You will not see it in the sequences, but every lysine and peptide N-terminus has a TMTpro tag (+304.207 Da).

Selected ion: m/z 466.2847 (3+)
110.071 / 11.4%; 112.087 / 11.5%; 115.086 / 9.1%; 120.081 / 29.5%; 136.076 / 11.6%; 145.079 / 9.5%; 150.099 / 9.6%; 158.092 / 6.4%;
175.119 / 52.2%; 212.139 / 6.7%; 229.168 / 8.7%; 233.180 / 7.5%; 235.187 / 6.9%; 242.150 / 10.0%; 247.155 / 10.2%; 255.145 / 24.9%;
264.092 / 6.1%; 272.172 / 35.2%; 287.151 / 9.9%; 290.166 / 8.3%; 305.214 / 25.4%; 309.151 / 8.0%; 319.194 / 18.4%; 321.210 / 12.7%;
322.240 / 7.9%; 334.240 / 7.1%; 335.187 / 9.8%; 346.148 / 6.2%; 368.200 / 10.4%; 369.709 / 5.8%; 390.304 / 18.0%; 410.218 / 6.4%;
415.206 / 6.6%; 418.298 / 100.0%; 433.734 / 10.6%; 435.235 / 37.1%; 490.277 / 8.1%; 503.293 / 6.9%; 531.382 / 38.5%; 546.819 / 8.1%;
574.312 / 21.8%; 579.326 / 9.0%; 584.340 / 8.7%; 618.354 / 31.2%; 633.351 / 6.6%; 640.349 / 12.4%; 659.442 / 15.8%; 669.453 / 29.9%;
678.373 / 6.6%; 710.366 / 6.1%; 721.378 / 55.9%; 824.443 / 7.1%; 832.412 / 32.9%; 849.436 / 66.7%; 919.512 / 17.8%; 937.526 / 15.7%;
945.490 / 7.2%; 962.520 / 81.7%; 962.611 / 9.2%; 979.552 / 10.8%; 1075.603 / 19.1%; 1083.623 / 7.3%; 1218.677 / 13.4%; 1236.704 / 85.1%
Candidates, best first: {"LLQFRYPR": "high, 99%"}
From protein: Phosphatidylserine lipase ABHD16A (Abhd16a, Q9Z1Q2) | Position in protein: 453-460 | Protein's organism: Mus musculus | Measured neutral mass: 1395.832 Da
Explained peaks: immonium R-NH3 = 112.087 | immonium F = 120.081 | immonium Y = 136.076 | y1-NH3 = 158.092 | y1 = 175.119 | LQ internal = 242.150 | y2-NH3 = 255.145 | y2 = 272.172 | intact tag = 305.214 | y5++ = 369.709 | a1 = 390.304 | b1 = 418.298 | y6++ = 433.734 | y3 = 435.235 | y7++ = 490.277 | b2 = 531.382 | y4-NH3 = 574.312 | b3 = 659.442 | y5-NH3 = 721.378 | y6-NH3 = 849.436 | y7-NH3 = 962.520 | b5 = 962.611 | y7 = 979.552

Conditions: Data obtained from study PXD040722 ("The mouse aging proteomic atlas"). The sample material stems from Mus musculus. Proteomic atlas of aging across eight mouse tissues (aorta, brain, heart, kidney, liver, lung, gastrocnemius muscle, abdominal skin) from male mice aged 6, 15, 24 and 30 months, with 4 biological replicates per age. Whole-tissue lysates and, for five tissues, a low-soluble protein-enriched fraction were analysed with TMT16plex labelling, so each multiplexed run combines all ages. Recorded for this sample: strain: C57BL/6J; genotype: wild type; mixed in run: ages 6, 15, 24 and 30 months. The protease used was trypsin. Recorded on Orbitrap Fusion Lumos.